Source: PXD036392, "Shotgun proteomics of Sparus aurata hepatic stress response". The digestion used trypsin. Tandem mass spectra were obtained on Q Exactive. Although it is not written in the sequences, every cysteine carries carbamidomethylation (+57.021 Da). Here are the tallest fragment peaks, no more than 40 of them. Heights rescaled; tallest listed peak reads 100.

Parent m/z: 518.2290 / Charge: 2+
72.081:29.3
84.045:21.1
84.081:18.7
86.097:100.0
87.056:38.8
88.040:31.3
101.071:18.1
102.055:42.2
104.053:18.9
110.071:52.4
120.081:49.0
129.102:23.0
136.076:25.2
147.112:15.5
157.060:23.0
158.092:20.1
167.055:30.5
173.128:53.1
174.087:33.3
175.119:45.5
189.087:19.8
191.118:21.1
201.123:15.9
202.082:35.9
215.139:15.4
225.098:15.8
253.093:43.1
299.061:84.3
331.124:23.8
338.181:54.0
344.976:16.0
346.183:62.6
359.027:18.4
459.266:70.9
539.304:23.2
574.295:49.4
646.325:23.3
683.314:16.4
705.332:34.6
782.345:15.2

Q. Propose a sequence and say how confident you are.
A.
1. NSEMDIGNR - 0.99

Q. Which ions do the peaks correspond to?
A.
- 84.045: immonium E-H2O
- 86.097: immonium L/I
- 87.056: a1
- 88.040: immonium D
- 102.055: immonium E
- 104.053: immonium M
- 158.092: y1-NH3
- 174.087: a2
- 175.119: y1
- 202.082: b2
- 331.124: b3
- 346.183: y3
- 459.266: y4
- 574.295: y5
- 705.332: y6

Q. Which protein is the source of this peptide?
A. protein-glutamine gamma-glutamyltransferase (tgm2l, A0A671VEC6), residues 267 to 275.

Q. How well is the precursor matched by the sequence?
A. Taking 518.2298 as the calculated m/z, the error equals -1.6 ppm.

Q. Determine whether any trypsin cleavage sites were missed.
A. Missed cleavages: none.